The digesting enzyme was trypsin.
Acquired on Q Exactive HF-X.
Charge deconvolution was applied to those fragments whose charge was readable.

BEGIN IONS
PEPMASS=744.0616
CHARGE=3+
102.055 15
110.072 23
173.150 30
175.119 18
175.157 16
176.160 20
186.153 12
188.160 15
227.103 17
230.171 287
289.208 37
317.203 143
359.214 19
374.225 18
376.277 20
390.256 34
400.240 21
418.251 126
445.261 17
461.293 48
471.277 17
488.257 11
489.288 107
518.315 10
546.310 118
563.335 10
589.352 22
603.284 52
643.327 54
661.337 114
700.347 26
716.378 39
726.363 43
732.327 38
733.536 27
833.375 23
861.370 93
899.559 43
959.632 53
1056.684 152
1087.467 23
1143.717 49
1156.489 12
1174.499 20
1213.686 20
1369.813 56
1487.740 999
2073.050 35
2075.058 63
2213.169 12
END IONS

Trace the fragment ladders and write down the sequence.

At charge 3+, a precursor m/z of 744.0616 gives a neutral mass of 2229.163 Da.

Reading from the C-terminal end, the y series starts at water plus a proton (19.018):
y1 376.277: +357.259 = K(+229.16)
y2 733.536: +357.259 = K(+229.16)
y4 959.632: +226.096 = perhaps E + P (order unknown)
y5 1056.684: +97.052 = P
y6 1143.717: +87.033 = S
y8 1369.813: +226.096 = perhaps E + P (order unknown)
The gap from the last y ion to the whole peptide (MH+) is 860.36, which corresponds to an unresolved gap

The b series is read from the N-terminus and starts from a proton (1.007):
b1 359.214: +358.207 = E with the terminal +229.16
b2 488.257: +129.043 = E
b3 603.284: +115.027 = D
b4 732.327: +129.043 = E
b5 861.370: +129.043 = E
b7 1087.467: +226.097 = perhaps E + P (order unknown)
b8 1174.499: +87.032 = S

Sequence with mass gaps: [+229.1629]-EEDEE{226.097}SP{226.096}K[+229.1629]K[+229.1629].

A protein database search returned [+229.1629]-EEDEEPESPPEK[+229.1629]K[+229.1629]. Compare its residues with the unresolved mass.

226.097 = PE (calculated 226.095)
226.096 = PE (calculated 226.095)
Peptide mass: 2229.162 Da (calculated).

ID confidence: 0.99
Peak labels: 230.171 whole tag | 1056.684 y(5) | 861.370 b(5) | 1369.813 y(8) | 959.632 y(4) | 603.284 b(3) | 1143.717 y(6) | 732.327 b(4) | 733.536 y(2) | 1087.467 b(7) | 833.375 a(5) | 1174.499 b(8) | 376.277 y(1) | 359.214 b(1) | 102.055 imm. E | 1156.489 b(8)-H2O | 488.257 b(2)